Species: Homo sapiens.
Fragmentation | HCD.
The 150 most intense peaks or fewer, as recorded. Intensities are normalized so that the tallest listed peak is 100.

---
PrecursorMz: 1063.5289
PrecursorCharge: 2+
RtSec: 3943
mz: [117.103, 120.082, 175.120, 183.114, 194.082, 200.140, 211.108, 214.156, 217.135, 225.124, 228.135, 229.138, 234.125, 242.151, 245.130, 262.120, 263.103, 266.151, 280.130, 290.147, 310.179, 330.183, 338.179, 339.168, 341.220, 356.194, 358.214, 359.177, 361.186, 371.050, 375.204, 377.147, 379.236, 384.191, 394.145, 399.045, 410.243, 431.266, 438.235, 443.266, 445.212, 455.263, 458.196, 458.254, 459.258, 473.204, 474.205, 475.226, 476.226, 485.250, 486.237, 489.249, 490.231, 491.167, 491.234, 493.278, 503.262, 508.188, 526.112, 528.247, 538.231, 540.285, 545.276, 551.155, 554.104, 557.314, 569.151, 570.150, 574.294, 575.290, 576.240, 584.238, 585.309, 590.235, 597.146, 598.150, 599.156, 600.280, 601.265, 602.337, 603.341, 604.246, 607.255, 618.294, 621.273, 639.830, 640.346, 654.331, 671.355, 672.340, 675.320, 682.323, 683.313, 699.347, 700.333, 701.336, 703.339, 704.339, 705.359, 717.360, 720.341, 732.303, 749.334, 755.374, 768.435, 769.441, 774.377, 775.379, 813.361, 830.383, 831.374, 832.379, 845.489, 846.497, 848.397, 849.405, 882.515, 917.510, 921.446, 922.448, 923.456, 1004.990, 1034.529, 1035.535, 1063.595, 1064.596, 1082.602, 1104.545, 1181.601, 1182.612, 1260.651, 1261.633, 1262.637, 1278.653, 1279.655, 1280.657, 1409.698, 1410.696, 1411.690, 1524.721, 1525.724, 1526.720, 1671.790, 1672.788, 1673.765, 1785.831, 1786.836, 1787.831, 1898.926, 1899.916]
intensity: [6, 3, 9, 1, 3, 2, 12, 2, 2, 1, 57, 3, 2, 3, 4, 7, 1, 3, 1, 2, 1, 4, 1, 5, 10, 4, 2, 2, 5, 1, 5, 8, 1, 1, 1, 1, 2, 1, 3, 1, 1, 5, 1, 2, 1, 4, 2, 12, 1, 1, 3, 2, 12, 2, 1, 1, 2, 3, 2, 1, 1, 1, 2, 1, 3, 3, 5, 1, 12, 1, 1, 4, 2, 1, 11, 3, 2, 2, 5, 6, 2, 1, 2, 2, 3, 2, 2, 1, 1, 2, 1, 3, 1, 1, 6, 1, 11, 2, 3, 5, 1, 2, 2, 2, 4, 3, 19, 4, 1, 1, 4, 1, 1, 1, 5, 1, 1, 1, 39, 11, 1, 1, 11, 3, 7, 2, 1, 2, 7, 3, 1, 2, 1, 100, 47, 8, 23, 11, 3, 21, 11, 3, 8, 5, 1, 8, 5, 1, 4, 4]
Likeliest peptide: VQLNFDMPFIFAEVNADR 99%
Molecular formula: C97H144N24O28S
Mass error: +6.1 ppm
Explained intensity: 79%
Cleavages seen: 16 of 17
Source protein: Protein-glutamine gamma-glutamyltransferase E (TGM3, Q08188)
Residues: 380-397
Species: Homo sapiens
Residues whose order the peaks leave open: V1-Q2
Labelled peaks:
- y1, 175.12
- y2, 290.15
- y3, 361.19
- y4, 475.23
- y5, 574.29
- y6, 703.34
- y7, 774.38
- y8, 921.45
- y9, 1034.53
- y10, 1181.60
- y11, 1278.65
- y11²⁺, 639.83
- y12, 1409.70
- y13, 1524.72
- y14, 1671.79
- y15, 1785.83
- y16, 1898.93
- b2, 228.14
- b3, 341.22
- b4, 455.26
- b5, 602.34
- b6, 717.36
- b7, 848.40
- y4-NH3, 458.20
- y11-H2O, 1260.65
- y11-NH3, 1261.63
- y17-H2O²⁺, 1004.99
- b2-NH3, 211.11
- b4-NH3, 438.24
- b5-NH3, 585.31
- b6-H2O, 699.35
- b6-NH3, 700.33
- b7-H2O, 830.38
- b7-NH3, 831.37
- a2, 200.14
- internal QL-CO, 214.16
- internal PF-CO, 217.14
- internal NF-CO, 234.13
- internal QL, 242.15
- internal PF, 245.13
- internal NF, 262.12
- internal FD, 263.10
- internal QLN, 356.19
- internal PFI, 358.21
- internal LNF, 375.20
- internal NFD, 377.15
- internal FDM, 394.15
- internal LNFD, 490.23
- internal QLNF, 503.26
- internal NFDM, 508.19
- internal PFIFAE, 705.36
- imm(F), 120.08
- b2 M+1, 229.14
- y4 M+1, 476.23
- internal LNFD M+1, 491.23
- b5 M+1, 603.34
- b6-NH3 M+1, 701.34
- y6 M+1, 704.34
- y7 M+1, 775.38
- b7-NH3 M+1, 832.38
- b7 M+1, 849.41
- y8 M+1, 922.45
- y8 M+2, 923.46
- y9 M+1, 1035.54
- y10 M+1, 1182.61
- y11-NH3 M+1, 1262.64
- y11 M+1, 1279.66
- y11 M+2, 1280.66
- y12 M+1, 1410.70
- y12 M+2, 1411.69
- y13 M+1, 1525.72
- y13 M+2, 1526.72
- y14 M+1, 1672.79
- y15 M+1, 1786.84
- y15 M+2, 1787.83
- y16 M+1, 1899.92